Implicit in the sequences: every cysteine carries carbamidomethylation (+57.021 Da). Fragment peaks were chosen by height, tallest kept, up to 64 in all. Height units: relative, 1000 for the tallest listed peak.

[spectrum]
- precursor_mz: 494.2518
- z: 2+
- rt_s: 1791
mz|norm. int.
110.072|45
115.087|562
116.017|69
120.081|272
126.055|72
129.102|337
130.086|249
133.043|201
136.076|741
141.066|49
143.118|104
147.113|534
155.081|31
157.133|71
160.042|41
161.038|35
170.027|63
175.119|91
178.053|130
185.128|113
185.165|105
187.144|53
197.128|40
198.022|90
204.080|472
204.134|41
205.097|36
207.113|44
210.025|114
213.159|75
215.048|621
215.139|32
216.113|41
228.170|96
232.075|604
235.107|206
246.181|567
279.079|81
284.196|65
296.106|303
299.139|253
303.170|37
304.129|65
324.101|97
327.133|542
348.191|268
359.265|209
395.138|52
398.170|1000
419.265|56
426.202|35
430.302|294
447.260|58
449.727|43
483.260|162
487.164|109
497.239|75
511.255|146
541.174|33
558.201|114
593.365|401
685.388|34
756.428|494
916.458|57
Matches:
  ACYYAIVK (confidence 99%)
Molecular formula: C46H70N10O12S
Calculated monoisotopic mass: 986.4895 Da
Share of listed intensity explained: 58%
Bond coverage: 7 of 7
Observed mass: 986.489 Da
Fragment assignments:
398.170 int. YYA
136.076 imm Y
232.075 b2+
246.181 y2+
147.113 y1+
756.428 y6+
204.080 a2+
593.365 y5+
129.102 y1-H2O+
430.302 y4+
348.191 int. YAI
130.086 y1-NH3+
359.265 y3+
133.043 imm C(cam)
511.255 int. YYAI
558.201 b4+
487.164 int. CYY
228.170 y2-H2O+
284.196 int. AIV
447.260 int. YAIV
916.458 y7+
395.138 b3+

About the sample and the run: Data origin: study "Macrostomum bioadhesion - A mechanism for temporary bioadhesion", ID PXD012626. The sample was prepared from Macrostomum lignano. Recorded for this sample: strain: DV1; material: adhesive footprints. The protease here was trypsin. Acquisition details: instrument Q Exactive, fragmentation HCD.